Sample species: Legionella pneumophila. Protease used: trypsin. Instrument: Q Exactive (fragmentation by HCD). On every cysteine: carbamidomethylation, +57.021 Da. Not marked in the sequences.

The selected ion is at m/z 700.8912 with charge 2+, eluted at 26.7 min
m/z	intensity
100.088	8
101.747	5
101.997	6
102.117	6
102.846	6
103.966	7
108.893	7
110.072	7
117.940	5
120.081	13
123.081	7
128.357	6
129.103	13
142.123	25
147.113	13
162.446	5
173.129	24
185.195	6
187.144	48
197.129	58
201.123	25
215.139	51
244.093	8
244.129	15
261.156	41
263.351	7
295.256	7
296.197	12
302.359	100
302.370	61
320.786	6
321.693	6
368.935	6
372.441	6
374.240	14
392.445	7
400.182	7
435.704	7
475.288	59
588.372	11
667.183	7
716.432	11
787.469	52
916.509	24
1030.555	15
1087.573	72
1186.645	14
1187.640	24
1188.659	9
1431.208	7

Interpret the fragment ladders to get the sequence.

The precursor ion (m/z 700.8912, charge 2+) has a neutral mass of 1399.768 Da.

y series from the C-terminal end, starting value H2O + H+ (19.018):
y1 147.113: +128.095 = K
y2 261.156: +114.043 = N
y3 374.240: +113.084 = L/I
y4 475.288: +101.048 = T
y5 588.372: +113.084 = L/I
y6 716.432: +128.060 = Q
y7 787.469: +71.037 = A
y8 916.509: +129.040 = E
y9 1030.555: +114.046 = N
y10 1087.573: +57.018 = G
y11 1186.645: +99.072 = V
From: last y ion; to: whole peptide (MH+); difference: 214.13 = maybe L/I + T; order not shown

Partial sequence: <214.13>VGNEAQLTLNK. Each L may be isoleucine.

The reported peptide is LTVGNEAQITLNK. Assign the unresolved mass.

214.13 = LT (calculated 214.132)
The peptide's calculated mass is 1399.767 Da.

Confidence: secure, 99%
What each peak is: [(129.103, "y1-18"), (147.113, "y1"), (173.129, "int TV-28"), (187.144, "a2"), (197.129, "b2-18"), (201.123, "int TV"), (215.139, "b2"), (244.093, "int NE"), (244.129, "y2-17"), (261.156, "y2"), (296.197, "b3-18"), (374.240, "y3"), (400.182, "int VGNE"), (475.288, "y4"), (588.372, "y5"), (716.432, "y6"), (787.469, "y7"), (916.509, "y8"), (1030.555, "y9"), (1087.573, "y10"), (1186.645, "y11")]